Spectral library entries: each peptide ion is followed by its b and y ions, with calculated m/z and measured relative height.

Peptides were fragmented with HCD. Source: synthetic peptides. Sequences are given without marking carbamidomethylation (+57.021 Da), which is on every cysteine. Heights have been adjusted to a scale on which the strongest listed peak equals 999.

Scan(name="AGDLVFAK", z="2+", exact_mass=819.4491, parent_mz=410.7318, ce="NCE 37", peakList={129.066: (579, "b2"), 147.113: (629, "y1"), 218.150: (899, "y2"), 244.093: (529, "b3"), 357.177: (40, "b4"), 365.218: (999, "y3"), 456.245: (20, "b5"), 464.287: (320, "y4"), 577.371: (120, "y5"), 692.398: (40, "y6"), 749.419: (70, "y7")})

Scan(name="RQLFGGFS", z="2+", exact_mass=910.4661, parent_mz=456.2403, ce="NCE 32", peakList={106.050: (290, "y1"), 253.118: (80, "y2"), 273.163: (20, "b4^2"), 285.167: (40, "b2"), 301.674: (30, "b5^2"), 398.251: (130, "b3"), 545.319: (120, "b4"), 602.341: (130, "b5"), 659.362: (999, "b6"), 806.431: (170, "b7")})

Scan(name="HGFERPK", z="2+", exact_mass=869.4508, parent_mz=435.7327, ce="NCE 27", peakList={147.113: (30, "y1"), 195.088: (270, "b2"), 244.166: (140, "y2"), 314.154: (60, "b5^2"), 342.156: (60, "b3"), 362.680: (40, "b6^2"), 367.203: (20, "y6^2"), 400.267: (50, "y3"), 471.199: (30, "b4"), 529.309: (90, "y4"), 627.300: (40, "b5"), 676.378: (290, "y5"), 733.399: (999, "y6")})

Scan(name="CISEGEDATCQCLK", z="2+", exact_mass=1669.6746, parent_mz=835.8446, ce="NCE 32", peakList={147.113: (125, "y1"), 274.122: (541, "b2"), 361.154: (208, "b3"), 420.228: (166, "y3"), 548.286: (166, "y4"), 708.317: (208, "y5"), 809.364: (291, "y6"), 880.402: (291, "y7"), 995.428: (291, "y8"), 1181.493: (583, "y10"), 1310.535: (208, "y11"), 1397.567: (999, "y12")})

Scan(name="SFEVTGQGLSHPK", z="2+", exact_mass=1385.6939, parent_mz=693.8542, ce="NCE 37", peakList={147.113: (100, "y1"), 235.108: (999, "b2"), 244.166: (420, "y2"), 364.150: (629, "b3"), 381.224: (170, "y3"), 412.225: (40, "y8^2"), 462.749: (30, "y9^2"), 463.219: (50, "b4"), 468.257: (130, "y4"), 638.362: (250, "y6"), 766.421: (50, "y7"), 806.368: (20, "b8"), 823.442: (410, "y8"), 924.490: (639, "y9"), 1023.558: (230, "y10"), 1152.601: (150, "y11")})

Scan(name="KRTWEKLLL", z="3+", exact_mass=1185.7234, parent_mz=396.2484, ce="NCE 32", peakList={132.102: (999, "y1"), 245.186: (210, "y2"), 285.203: (40, "b2"), 351.190: (20, "b5^2"), 386.251: (70, "b3"), 415.238: (360, "b6^2"), 471.780: (559, "b7^2"), 486.365: (80, "y4"), 528.322: (160, "b8^2"), 529.821: (50, "y8^2"), 572.330: (90, "b4"), 615.408: (40, "y5"), 701.373: (889, "b5"), 829.468: (300, "b6"), 942.552: (90, "b7")})

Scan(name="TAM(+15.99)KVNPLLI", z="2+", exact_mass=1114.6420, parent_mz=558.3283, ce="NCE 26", peakList={132.102: (110, "y1"), 173.092: (160, "b2"), 245.186: (599, "y2"), 320.127: (20, "b3"), 331.171: (40, "b6^2"), 379.697: (919, "b7^2"), 436.239: (939, "b8^2"), 448.222: (20, "b4"), 455.323: (130, "y4"), 492.781: (509, "b9^2"), 547.291: (80, "b5"), 569.366: (20, "y5"), 661.334: (400, "b6"), 758.387: (40, "b7"), 796.529: (50, "y7"), 871.471: (999, "b8"), 943.565: (120, "y8"), 984.555: (200, "b9")})